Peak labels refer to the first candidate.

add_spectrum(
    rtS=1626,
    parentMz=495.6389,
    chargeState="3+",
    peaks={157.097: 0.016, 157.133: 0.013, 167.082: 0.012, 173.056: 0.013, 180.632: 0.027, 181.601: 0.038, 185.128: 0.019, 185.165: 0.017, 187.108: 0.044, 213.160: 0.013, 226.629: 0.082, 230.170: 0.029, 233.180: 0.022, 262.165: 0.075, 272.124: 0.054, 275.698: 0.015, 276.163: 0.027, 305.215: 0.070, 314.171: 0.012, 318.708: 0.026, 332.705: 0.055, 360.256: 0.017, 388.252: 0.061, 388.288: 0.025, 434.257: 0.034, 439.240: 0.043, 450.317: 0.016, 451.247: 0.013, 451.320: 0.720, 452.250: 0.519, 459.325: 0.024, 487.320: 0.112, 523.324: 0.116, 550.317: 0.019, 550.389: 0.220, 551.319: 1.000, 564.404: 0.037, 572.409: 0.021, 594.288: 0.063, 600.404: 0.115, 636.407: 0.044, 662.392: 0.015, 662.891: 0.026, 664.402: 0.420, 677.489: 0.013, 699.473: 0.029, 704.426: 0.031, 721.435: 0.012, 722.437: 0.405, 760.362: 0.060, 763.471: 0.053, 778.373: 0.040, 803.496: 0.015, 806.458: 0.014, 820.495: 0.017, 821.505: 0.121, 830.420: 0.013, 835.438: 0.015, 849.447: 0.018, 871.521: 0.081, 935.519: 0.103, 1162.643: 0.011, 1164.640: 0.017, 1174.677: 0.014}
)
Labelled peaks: [(157.097, "VG internal"), (173.056, "GD internal"), (185.165, "VL-CO internal"), (213.160, "VL internal"), (272.124, "VGD internal"), (275.698, "y2++"), (305.215, "cleaved tag"), (451.320, "y1"), (452.250, "b1"), (487.320, "b2-CH4SO"), (523.324, "a2"), (550.389, "y2"), (551.319, "b2"), (600.404, "b3-CH4SO"), (636.407, "a3"), (664.402, "b3"), (699.473, "b4-CH4SO"), (704.426, "y4-H2O"), (722.437, "y4"), (763.471, "b4"), (803.496, "y5-H2O"), (820.495, "b5"), (821.505, "y5"), (871.521, "b6-CH4SO"), (935.519, "b6")]
Best hit: [+304.2071]-M[+15.9949]VLVGDVK[+304.2071] (0.99)
Mods: a TMTpro tag on the N-terminus, oxidation on M1 and a TMTpro tag on K8 | Formula: C54[13C]14H119N11[15N]4O18S | Monoisotopic mass: 1483.8929 Da | Precursor neutral mass: 1483.895 Da | Residues the ladder does not order: none

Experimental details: The specimen is from Mus musculus. The sample: multiplex: pooled TMTpro-16plex channels of mixed experimental conditions. The digestion used trypsin. Run on Orbitrap Eclipse, fragmented with HCD.